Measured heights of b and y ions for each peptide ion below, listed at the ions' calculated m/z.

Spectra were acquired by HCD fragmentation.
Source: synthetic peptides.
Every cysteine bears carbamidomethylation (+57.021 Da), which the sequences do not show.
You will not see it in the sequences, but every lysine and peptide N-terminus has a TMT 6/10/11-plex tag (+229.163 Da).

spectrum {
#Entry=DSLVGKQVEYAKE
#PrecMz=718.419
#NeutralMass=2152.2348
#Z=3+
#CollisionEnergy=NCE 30
148.060,2% = y1
345.197,100% = b1
432.229,40% = b2
505.318,35% = y2
529.834,58% = b6²⁺
545.313,52% = b3
576.355,38% = y3
593.863,79% = b7²⁺
643.398,51% = b8²⁺
644.382,56% = b4
701.403,7% = b5
707.919,56% = b9²⁺
726.927,6% = y8²⁺
739.419,40% = y4
755.438,32% = y9²⁺
789.451,17% = b10²⁺
804.972,12% = y10²⁺
824.969,9% = b11²⁺
861.514,5% = y11²⁺
868.461,25% = y5
905.030,16% = y12²⁺
967.530,13% = y6
1058.661,2% = b6
1095.588,7% = y7
}

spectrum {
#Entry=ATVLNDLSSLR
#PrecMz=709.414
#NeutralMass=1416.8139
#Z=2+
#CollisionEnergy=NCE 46
175.119,100% = y1
288.203,11% = y2
301.207,46% = b1
375.235,10% = y3
402.255,63% = b2
462.267,10% = y4
501.323,76% = b3
575.351,69% = y5
614.407,40% = b4
690.378,6% = y6
728.450,14% = b5
804.421,6% = y7
843.477,60% = b6
917.505,6% = y8
956.561,4% = b7
1016.573,4% = y9
1043.593,2% = b8
1117.621,5% = y10
}

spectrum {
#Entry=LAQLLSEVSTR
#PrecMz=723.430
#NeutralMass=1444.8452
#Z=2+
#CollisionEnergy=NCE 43
175.119,69% = y1
276.167,16% = y2
296.158,3% = y5²⁺
343.254,83% = b1
363.199,15% = y3
414.291,58% = b2
462.267,53% = y4
542.350,100% = b3
591.310,7% = y5
655.434,79% = b4
678.342,17% = y6
768.518,31% = b5
791.426,19% = y7
855.550,21% = b6
904.510,18% = y8
984.593,22% = b7
1032.568,14% = y9
1083.661,4% = b8
1103.605,39% = y10
1170.693,2% = b9
}

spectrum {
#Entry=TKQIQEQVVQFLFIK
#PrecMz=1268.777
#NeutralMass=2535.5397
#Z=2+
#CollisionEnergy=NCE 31
376.276,100% = y1
489.360,40% = y2
636.428,45% = y3
688.476,14% = b2
749.512,20% = y4
756.961,14% = b9²⁺
820.990,38% = b10²⁺
894.525,42% = b11²⁺
896.581,18% = y5
929.618,22% = b4
951.067,66% = b12²⁺
1024.601,61% = b13²⁺
1057.677,17% = b5
1081.143,24% = b14²⁺
1123.708,29% = y7
1186.720,26% = b6
1350.835,20% = y9
1413.847,21% = b8
1479.877,19% = y10
1512.915,18% = b9
}

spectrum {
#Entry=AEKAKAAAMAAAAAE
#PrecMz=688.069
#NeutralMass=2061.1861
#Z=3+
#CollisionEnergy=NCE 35
148.060,100% = y1
219.098,87% = y2
290.135,9% = y3
608.405,9% = b5²⁺
643.924,9% = b6²⁺
679.442,22% = b7²⁺
714.961,39% = b8²⁺
780.481,48% = b9²⁺
816.000,74% = b10²⁺
851.518,96% = b11²⁺
887.037,74% = b12²⁺
922.555,26% = b13²⁺
}

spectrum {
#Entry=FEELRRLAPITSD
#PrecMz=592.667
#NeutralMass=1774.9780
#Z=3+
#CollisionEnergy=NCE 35
134.045,11% = y1
221.077,32% = y2
322.124,7% = y3
377.239,5% = b1
452.758,2% = b5²⁺
506.281,18% = b2
530.809,7% = b6²⁺
532.261,7% = y5
571.338,100% = y10²⁺
622.869,7% = b8²⁺
635.324,50% = b3
635.859,9% = y11²⁺
671.396,5% = b9²⁺
727.938,9% = b10²⁺
778.462,5% = b11²⁺
872.484,2% = y8
}

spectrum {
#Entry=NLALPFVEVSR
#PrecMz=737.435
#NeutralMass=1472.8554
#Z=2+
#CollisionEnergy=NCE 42
175.119,46% = y1
262.151,12% = y2
344.213,81% = b1
361.219,32% = y3
457.297,56% = b2
490.262,7% = y4
528.334,100% = b3
589.330,5% = y5
641.418,82% = b4
736.399,3% = y6
833.452,35% = y7
885.540,18% = b6
946.536,10% = y8
984.608,3% = b7
1017.573,15% = y9
1113.651,4% = b8
1130.657,9% = y10
}

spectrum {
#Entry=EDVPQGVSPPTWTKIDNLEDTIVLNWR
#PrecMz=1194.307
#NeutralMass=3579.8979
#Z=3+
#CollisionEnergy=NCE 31
474.240,80% = b2
573.308,100% = b3
901.525,40% = y7
954.509,20% = b7
1041.541,40% = b8
1105.099,60% = b16²⁺
1270.689,80% = y19²⁺
1314.205,40% = y20²⁺
1340.697,20% = b20²⁺
1372.722,40% = y11
1504.806,80% = y24²⁺
1554.340,20% = y25²⁺
}

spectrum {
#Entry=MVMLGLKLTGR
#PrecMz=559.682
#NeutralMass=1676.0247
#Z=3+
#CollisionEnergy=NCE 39
175.119,56% = y1
232.140,11% = y2
361.211,78% = b1
446.272,22% = y4
460.279,56% = b2
487.321,22% = y7²⁺
543.863,22% = y8²⁺
591.320,56% = b3
609.384,44% = y9²⁺
616.387,100% = b7²⁺
658.918,89% = y10²⁺
672.929,33% = b8²⁺
704.404,22% = b4
723.453,22% = b9²⁺
751.964,44% = b10²⁺
874.509,11% = b6
973.636,22% = y7
}